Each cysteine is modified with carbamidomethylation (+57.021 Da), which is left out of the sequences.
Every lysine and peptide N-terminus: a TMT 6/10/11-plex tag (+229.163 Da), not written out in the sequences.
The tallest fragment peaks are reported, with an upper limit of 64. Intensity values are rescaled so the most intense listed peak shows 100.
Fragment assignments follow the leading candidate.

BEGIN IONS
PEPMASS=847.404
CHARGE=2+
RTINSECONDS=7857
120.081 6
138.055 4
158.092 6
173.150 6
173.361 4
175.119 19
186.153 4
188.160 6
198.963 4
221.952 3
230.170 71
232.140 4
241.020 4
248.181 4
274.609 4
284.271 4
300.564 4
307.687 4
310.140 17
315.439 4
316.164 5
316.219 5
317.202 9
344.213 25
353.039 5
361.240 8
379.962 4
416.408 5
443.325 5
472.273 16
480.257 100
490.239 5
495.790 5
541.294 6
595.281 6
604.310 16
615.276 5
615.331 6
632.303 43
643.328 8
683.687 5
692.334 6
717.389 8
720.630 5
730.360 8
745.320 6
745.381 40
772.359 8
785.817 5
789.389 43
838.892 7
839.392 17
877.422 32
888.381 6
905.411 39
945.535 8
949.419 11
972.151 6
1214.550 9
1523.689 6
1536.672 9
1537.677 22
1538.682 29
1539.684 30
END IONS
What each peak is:
175.12	y1 +R
232.14	y2 +G
480.26	y4 +FT
595.28	y5 +D
692.33	y6 +P
789.39	y7 +P
949.42	y8 +C
344.21	b1 +N
472.27	b2 +Q
632.30	b3 +C
745.38	b4 +L
905.41	b5 +C
1214.55	b8 +PPD
158.09	y1-17
316.16	y3-17
772.36	y7-17
615.28	b3-17
316.22	a1
604.31	a3
717.39	a4
877.42	a5
838.89	p-17^2
310.14	int PPD
120.08	imm. F
230.17	tag ion
Suggested sequence: NQCLCPPDFTGR
Reliability: very strong
Modifications: only the fixed ones | Chemical formula: C68[13C]4H113N20[15N]O22S2 | Share of listed intensity explained: 66% | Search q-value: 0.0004 | Protein: Latent-transforming growth factor beta-binding protein 3 (LTBP3, Q9NS15) | Position in protein: 127-138 | Organism: Homo sapiens | Neutral mass: 1692.793 Da | Residues the ladder does not order: F9-T10

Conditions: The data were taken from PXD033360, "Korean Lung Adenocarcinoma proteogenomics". This sample is of Homo sapiens origin. Conditions of this sample: material: lung tissue; clinical group: never-smoker lung adenocarcinoma without EGFR or ALK alteration; extract: tryptic peptides, high-pH reversed-phase fraction, global proteome; fraction: 11. The peptides result from digestion with trypsin. Precursors were fragmented using HCD; instrument: Q Exactive.